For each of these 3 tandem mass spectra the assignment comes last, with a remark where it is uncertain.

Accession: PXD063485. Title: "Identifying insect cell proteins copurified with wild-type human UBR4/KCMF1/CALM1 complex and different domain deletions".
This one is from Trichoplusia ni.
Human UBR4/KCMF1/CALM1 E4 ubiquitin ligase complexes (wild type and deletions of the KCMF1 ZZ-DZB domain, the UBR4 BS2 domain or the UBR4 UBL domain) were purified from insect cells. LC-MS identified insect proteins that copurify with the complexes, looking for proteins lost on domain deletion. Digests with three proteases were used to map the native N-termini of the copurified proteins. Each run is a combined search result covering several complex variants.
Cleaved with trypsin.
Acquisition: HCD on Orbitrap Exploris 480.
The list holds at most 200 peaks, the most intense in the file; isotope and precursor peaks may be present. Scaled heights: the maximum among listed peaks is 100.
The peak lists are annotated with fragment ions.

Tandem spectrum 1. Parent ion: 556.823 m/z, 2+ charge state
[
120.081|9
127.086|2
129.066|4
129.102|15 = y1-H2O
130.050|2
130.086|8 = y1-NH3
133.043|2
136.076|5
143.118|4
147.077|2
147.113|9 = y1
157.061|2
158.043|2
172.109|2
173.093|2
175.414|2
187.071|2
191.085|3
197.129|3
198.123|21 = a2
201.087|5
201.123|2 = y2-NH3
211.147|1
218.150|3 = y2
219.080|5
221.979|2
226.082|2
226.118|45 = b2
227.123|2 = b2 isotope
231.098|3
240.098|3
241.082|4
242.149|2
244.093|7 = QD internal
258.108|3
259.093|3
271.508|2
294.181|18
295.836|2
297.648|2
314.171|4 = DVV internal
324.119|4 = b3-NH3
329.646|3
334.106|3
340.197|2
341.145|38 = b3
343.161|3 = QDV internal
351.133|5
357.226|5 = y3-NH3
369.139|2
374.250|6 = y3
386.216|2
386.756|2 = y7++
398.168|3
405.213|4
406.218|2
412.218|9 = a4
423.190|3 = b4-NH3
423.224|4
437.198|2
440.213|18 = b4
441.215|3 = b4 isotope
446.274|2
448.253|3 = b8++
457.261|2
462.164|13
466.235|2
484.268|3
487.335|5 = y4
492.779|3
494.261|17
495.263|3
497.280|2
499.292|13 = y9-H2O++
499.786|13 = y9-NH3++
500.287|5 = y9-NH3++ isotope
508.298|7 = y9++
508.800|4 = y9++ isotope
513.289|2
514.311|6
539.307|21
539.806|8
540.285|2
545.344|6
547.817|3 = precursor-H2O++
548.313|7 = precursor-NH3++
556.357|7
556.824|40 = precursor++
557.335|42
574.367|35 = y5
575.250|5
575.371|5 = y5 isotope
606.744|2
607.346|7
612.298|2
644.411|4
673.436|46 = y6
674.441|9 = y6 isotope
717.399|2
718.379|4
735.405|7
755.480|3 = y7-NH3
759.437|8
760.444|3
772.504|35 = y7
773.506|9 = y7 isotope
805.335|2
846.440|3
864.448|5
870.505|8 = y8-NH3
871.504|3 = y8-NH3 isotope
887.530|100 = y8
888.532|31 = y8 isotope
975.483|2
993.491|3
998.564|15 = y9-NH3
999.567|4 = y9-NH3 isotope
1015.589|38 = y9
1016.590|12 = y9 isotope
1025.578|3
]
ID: PQDVVSIRAK (prob. 99%)
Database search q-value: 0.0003
Observed mass: 1111.631 Da
Order not fixed by the main ion series: none

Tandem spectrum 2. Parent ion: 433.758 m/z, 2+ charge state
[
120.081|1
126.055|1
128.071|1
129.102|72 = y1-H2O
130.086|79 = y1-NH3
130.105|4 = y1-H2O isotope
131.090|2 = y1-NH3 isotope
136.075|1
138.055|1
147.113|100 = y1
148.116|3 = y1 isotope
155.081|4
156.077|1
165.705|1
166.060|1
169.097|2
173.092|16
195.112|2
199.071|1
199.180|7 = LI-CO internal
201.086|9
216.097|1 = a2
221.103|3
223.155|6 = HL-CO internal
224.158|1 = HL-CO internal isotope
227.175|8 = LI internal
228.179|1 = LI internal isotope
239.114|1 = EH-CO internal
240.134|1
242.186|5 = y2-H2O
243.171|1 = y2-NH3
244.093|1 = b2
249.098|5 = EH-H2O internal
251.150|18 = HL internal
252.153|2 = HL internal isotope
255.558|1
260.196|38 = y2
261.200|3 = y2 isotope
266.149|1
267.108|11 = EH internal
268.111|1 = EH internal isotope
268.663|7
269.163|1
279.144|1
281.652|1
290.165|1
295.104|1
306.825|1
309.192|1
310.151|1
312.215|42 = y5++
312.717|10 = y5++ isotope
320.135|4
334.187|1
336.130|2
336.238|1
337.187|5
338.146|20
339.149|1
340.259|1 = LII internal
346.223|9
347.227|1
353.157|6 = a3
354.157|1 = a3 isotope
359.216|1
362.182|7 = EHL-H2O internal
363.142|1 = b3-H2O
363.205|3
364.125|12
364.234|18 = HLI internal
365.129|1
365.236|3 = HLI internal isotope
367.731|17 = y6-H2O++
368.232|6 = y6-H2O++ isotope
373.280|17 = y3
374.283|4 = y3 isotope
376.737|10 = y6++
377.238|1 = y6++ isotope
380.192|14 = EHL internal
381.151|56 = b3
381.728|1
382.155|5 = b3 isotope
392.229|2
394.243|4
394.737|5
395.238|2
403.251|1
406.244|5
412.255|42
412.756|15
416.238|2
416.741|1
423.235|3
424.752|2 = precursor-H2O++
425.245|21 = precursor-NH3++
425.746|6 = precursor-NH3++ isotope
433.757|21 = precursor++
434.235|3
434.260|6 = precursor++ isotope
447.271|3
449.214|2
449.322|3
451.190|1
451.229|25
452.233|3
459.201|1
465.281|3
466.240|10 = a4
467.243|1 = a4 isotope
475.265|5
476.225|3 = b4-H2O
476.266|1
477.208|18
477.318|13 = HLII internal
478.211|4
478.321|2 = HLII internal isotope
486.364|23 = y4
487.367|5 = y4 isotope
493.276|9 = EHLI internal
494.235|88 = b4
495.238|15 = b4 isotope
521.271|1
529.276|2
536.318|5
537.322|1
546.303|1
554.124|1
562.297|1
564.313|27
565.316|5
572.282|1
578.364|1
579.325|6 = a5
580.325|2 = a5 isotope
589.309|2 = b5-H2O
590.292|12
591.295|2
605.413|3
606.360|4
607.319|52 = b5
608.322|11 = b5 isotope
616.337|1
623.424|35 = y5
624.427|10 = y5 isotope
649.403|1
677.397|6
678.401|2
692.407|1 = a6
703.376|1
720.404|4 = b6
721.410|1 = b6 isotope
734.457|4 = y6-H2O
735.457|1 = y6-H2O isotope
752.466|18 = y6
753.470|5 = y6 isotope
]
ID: [Carbamyl]-AEHLIIK (prob. 85%)
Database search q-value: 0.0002
Observed mass: 865.501 Da
Order not fixed by the main ion series: none

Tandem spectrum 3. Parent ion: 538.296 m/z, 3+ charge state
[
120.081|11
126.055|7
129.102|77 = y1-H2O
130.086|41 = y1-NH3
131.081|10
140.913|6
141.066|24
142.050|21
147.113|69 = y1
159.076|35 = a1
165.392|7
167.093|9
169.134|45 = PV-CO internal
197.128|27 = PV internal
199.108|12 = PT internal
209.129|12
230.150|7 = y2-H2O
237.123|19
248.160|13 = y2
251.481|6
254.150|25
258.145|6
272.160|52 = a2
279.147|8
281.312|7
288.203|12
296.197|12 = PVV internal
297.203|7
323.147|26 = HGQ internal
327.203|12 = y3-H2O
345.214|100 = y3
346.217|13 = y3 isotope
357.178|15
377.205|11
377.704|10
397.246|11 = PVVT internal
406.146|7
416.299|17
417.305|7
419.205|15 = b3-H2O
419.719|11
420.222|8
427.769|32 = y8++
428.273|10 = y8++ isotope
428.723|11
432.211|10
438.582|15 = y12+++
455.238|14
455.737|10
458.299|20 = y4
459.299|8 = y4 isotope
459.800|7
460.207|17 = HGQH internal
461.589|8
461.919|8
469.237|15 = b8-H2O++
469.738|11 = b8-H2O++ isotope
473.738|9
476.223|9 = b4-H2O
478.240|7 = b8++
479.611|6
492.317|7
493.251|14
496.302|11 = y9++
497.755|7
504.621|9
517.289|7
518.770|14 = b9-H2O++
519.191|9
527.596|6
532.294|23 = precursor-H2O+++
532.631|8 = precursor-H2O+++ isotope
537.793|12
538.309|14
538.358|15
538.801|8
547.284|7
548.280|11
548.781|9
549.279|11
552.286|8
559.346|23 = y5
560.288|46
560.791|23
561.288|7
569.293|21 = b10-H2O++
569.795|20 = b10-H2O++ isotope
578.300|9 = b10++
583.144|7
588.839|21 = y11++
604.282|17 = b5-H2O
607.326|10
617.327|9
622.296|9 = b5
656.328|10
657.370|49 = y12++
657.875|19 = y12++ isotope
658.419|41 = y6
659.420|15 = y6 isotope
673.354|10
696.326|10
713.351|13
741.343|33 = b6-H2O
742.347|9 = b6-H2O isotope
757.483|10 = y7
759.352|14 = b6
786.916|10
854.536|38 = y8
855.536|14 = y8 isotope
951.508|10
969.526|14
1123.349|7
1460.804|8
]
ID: [Carbamidomethyl]-EIHGQHPVVTLPTK (prob. 50%) / E[Carbamidomethyl]IHGQHPVVTLPTK (prob. 15%)
Positional isomers that this scan does not fully resolve.
Observed mass: 1611.866 Da